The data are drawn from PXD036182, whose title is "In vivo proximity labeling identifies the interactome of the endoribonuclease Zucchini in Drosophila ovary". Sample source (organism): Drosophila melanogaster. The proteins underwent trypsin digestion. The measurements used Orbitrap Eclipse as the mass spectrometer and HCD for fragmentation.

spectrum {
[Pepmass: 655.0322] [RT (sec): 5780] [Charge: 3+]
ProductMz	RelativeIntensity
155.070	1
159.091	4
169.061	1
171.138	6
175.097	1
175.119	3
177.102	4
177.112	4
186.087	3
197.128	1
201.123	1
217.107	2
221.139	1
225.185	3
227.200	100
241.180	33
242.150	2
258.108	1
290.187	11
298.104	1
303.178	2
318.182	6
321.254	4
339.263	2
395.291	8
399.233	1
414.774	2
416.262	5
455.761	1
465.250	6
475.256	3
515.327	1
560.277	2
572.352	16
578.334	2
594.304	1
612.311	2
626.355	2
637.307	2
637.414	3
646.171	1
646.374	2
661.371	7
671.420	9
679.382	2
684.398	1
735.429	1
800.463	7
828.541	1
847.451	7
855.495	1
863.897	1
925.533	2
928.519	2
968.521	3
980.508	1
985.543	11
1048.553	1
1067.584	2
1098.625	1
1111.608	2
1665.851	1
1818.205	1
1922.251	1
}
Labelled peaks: 175.119 y1, 303.178 y2, 416.262 y3, 515.327 y4, 572.352 y5, 671.420 y6, 800.463 y7, 928.519 y8, 985.543 y9, 1098.625 y10, 318.182 b2, 465.250 b3, 578.334 b4, 679.382 b5, 399.233 y3-NH3, 455.761 y8-H2O^2+, 968.521 y9-NH3, 661.371 b5-H2O, 847.451 b6-H2O, 177.102 a1, 290.187 a2, 159.091 W immonium
Proposed peptides:
  [Carbamidomethyl]-FIFLTWIGQEVGVIQR 70%
  something else 30%
Neutral mass: 1962.075 Da